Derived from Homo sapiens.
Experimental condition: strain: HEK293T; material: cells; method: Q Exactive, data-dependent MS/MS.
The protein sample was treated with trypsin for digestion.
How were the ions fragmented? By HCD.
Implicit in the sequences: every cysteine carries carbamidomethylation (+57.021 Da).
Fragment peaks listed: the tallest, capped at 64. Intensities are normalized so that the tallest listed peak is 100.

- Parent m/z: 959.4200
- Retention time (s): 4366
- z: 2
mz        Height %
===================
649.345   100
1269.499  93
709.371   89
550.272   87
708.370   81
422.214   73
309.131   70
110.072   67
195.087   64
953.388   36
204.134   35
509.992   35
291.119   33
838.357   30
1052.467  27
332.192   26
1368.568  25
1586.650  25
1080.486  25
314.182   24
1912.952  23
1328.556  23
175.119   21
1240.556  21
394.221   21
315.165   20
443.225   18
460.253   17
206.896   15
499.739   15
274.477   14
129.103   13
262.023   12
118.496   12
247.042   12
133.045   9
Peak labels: {"204.134": "y2", "332.192": "y3", "460.253": "y4", "838.357": "y7", "953.388": "y8", "1269.499": "y11", "1368.568": "y12", "195.087": "b2", "309.131": "b3", "422.214": "b4", "550.272": "b5", "649.345": "b6", "1080.486": "b10", "1586.650": "b14", "129.103": "y1-H2O", "314.182": "y3-H2O", "315.165": "y3-NH3", "443.225": "y4-NH3", "291.119": "b3-H2O", "394.221": "a4", "110.072": "imm. H"}
Peptide call: HGNIQVGCVDCSMQQGK
Match probability: 99%
Modifications: only the fixed ones; Matched intensity: 69%; Backbone bonds with an ion: 10 of 16; Protein match: DmX-like protein 1 (DMXL1, Q9Y485); Location: 55-71; Neutral mass: 1916.825 Da; Order not fixed by the main ion series: H1-G2, G7-V9, C11-M13, G16-K17